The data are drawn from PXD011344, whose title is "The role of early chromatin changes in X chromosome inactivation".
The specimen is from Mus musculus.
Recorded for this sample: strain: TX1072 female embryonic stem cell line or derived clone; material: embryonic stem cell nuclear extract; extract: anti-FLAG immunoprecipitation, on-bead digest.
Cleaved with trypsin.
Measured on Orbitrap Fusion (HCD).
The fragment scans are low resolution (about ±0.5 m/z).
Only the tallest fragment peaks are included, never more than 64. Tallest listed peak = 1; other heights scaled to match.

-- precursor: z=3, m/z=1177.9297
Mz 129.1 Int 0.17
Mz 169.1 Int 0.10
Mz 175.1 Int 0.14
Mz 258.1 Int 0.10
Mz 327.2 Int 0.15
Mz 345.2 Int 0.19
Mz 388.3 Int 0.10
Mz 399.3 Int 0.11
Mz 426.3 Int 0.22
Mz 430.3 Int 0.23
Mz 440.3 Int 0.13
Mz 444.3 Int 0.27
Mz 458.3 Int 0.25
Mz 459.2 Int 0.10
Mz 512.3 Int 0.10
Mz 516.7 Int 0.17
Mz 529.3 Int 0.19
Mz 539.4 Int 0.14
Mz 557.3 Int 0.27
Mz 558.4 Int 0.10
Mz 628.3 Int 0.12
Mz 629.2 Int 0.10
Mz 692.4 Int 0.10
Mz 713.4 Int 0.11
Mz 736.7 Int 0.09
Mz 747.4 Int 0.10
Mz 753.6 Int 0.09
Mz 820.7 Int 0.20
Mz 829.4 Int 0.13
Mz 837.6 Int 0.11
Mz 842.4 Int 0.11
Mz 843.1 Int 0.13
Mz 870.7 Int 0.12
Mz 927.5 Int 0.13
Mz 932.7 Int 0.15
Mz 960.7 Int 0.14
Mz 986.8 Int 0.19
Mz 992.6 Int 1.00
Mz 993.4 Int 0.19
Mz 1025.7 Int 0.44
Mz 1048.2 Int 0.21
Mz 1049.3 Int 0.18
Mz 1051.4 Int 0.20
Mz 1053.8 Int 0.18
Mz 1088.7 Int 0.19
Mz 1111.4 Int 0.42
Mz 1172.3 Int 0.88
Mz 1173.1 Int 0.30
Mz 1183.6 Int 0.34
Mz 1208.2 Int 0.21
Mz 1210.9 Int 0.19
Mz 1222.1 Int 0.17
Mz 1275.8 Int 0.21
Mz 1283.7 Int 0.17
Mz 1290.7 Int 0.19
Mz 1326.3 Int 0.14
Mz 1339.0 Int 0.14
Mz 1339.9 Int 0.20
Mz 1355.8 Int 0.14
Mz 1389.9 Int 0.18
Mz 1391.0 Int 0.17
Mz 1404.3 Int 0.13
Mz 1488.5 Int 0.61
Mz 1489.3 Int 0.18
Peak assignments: y(6) (747.4), y(22)++ (1275.8), y(23)++ +K (1339.9), y(24)+++ +T (927.5), y(26)++ +PV (1488.5), y(26)+++ (992.6), y(27)+++ +V (1025.7), y(30)+++ +SGI (1111.4), b(4) (345.2), b(5) +I (458.3), b(6) +V (557.3), b(8) +PV (753.6), y(1)-H2O (129.1), y(19)-H2O++ (1088.7), b(4)-H2O (327.2), b(5)-H2O (440.3), b(6)-H2O (539.4), a(5) (430.3), a(6) (529.3), parent-H2O+++ (1172.3), b(5) isotope (459.2), b(6) isotope (558.4)
Match: LSSGIVPVTKEVQDITSSEVETAEQ[+0.9840]RPTESWK (about even) / LSSGIVPVTKEVQ[+0.9840]DITSSEVETAEQRPTESWK (less likely)